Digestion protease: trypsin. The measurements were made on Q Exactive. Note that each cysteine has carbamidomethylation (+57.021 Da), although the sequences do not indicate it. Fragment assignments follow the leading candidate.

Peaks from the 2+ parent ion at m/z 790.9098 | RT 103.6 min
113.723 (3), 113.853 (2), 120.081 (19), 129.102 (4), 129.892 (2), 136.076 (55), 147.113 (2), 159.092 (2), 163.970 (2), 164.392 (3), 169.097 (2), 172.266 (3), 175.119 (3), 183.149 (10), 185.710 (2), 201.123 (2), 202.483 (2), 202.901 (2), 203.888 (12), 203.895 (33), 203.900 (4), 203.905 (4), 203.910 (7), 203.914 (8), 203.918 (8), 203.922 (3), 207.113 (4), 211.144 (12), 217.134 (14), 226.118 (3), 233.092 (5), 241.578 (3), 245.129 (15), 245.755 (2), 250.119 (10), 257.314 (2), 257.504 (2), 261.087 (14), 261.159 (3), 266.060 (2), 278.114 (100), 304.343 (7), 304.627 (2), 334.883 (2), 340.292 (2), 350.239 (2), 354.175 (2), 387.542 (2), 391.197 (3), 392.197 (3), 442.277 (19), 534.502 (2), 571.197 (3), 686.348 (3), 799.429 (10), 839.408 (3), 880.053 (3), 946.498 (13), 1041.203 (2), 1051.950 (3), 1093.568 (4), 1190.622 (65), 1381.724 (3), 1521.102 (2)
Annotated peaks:
y1	175.119
y4	442.277
y6	686.348
y7	799.429
y8	946.498
y9	1093.568
y10	1190.622
b2	278.114
b3	391.197
b2-17	261.087
a2	250.119
internal-IP-28	183.149
internal-IP	211.144
internal-PF-28	217.134
internal-PF	245.129
internal-FL	261.159
internal-PFF	392.197
imm F	120.081
imm Y	136.076
Ranked matches:
1. YNIPFFLEDLGPR (confident)
Elemental formula: C76H109N17O20 | Theoretical neutral mass: 1579.8035 Da | Precursor error: +1.0 ppm | Explained intensity: 68% | Measured neutral mass: 1579.805 Da